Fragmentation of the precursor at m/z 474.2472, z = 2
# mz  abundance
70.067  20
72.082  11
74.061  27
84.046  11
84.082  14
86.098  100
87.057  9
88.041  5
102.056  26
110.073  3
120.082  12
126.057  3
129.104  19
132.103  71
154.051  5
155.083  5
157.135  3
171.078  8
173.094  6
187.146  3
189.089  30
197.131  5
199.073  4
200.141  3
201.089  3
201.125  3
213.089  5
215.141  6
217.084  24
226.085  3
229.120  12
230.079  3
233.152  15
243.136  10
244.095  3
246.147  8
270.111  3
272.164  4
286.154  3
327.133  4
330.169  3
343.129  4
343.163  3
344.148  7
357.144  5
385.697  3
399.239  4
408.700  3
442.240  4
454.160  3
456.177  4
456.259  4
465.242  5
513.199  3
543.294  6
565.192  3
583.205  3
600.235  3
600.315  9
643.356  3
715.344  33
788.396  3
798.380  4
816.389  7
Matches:
- RELGSGDTL	0.99
Mods: none
Theoretical neutral mass: 946.4720 Da
Precursor mass error: +8.3 ppm
Matched intensity: 65%
Backbone bonds with an ion: 7 of 8
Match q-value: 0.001
From protein: 3'-5' exoribonuclease HELZ2 (HELZ2, Q9BYK8)
Residues: 2122-2130
Neutral mass: 946.480 Da
Assigned peaks: {"y1": 132.103, "y2": 233.152, "b2": 286.154, "b3": 399.239, "b4": 456.259, "b5": 543.294, "b6": 600.315, "b7": 715.344, "b8": 816.389, "b8++": 408.700, "y2-H2O": 215.141, "y3-H2O": 330.169, "b8-H2O": 798.380, "a8": 788.396, "precursor-H2O++": 465.242, "int DT-CO": 189.089, "int DT-H2O": 199.073, "int DT": 217.084, "int EL": 243.136, "Imm-T": 74.061, "Imm-E-H2O": 84.046, "Imm-L/I": 86.098, "Imm-D": 88.041, "Imm-E": 102.056}

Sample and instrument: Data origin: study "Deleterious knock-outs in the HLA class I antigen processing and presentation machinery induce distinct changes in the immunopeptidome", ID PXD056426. The material is from Homo sapiens. No protease digestion was performed before the peptides were measured. Peptides were fragmented with HCD and the spectra were recorded on Q Exactive HF.